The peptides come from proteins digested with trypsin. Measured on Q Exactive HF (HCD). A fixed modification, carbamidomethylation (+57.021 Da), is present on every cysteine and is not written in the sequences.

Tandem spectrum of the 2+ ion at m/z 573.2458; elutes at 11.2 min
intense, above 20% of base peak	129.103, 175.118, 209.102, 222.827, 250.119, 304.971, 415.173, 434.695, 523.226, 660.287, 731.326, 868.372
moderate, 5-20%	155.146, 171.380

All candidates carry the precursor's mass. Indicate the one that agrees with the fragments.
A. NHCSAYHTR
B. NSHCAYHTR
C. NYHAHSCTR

NYHAHSCTR, choice C. b and y ions matched in the spectrum: 1 for A, 1 for B and 7 for C.

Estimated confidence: confident
Marked peaks:
ion	m/z
y(5)	660.287
y(6)	731.326
y(1)	175.118
y(7)	868.372
y(7)++	434.695
int. HA	209.102
b(3)	415.173
y(4)	523.226
a(2)	250.119